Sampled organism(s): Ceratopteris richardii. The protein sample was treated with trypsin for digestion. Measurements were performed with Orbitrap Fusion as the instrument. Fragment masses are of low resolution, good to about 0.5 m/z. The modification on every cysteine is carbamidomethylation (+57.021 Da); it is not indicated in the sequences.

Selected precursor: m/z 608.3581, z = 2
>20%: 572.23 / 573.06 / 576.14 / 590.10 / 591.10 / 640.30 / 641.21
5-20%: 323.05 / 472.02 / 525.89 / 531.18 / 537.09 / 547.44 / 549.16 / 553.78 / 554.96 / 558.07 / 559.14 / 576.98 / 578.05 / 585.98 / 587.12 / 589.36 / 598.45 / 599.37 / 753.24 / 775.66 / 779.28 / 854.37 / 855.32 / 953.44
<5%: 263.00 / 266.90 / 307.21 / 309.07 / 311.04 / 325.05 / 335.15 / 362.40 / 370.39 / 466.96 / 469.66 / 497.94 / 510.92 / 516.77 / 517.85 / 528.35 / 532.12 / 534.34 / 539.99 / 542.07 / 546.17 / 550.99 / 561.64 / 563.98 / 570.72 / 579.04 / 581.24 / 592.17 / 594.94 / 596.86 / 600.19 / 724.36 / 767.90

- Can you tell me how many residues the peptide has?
  It contains 11 residues.

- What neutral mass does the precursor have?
  1214.702 Da, obtained as 2 × (m/z − 1.00728).

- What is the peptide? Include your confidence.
  FDVTIPAALLR
Confidence in the match: firm
Also possible: none found

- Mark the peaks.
  263.00	b2
558.07	b5-18
559.14	b5-18 iso1
576.14	b5
576.98	b5 iso1
599.37	p-18^2
640.30	y6
641.21	y6 iso1
854.37	y8
855.32	y8 iso1
953.44	y9

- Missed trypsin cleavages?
  No.

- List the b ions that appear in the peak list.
  b2 and b5.

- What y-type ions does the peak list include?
  y6, y8 and y9.

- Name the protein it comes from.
  Peroxidase (KP509_06G036700, A0A8T2UJF6), residues 67 to 77.